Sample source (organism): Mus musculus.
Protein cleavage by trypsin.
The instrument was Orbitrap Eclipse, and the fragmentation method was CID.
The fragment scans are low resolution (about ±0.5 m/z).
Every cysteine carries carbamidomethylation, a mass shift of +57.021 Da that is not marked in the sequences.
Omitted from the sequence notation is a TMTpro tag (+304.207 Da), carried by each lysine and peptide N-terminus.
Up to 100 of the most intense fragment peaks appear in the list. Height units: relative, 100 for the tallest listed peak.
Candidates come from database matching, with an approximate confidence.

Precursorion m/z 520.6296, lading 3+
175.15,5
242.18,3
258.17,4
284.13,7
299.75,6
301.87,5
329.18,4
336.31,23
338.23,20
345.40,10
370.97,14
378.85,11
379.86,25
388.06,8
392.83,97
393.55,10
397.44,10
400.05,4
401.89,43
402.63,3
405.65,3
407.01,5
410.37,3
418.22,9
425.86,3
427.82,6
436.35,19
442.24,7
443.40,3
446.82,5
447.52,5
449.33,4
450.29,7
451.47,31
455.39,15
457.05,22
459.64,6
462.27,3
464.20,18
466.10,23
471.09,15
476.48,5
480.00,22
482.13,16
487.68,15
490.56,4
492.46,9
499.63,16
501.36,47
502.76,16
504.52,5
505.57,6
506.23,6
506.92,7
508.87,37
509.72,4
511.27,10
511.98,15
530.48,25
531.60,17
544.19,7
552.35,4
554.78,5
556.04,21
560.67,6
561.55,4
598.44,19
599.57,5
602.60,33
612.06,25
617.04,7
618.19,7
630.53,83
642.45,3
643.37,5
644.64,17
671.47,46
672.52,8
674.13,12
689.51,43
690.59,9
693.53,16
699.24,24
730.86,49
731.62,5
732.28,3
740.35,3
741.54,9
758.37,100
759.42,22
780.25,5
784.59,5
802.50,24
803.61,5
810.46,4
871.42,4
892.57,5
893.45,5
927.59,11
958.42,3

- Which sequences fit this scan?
  ILASLQEYYR, 0.99

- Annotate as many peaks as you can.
  758.37 = y5 | 392.83 = b5-H2O++ | 630.53 = y4 | 501.36 = y3 | 671.47 = b4-H2O | 401.89 = b5++ | 689.51 = b4 | 602.60 = b3 | 612.06 = b8++ | 379.86 = y5++ | 530.48 = b7++ | 802.50 = b5 | 466.10 = b6++ | 457.05 = b6-H2O++ | 759.42 = y5 M+1 | 480.00 = y7++ | 338.23 = y2 | 436.35 = y6++ | 693.53 = b9++ | 418.22 = b1 | 690.59 = b4 M+1 | 672.52 = b4-H2O M+1 | 803.61 = b5 M+1 | 175.15 = y1 | 871.42 = y6 | 958.42 = y7

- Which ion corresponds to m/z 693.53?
  m/z 693.53: b9++, the first 9 residues (ILASLQEYY), charge 2+.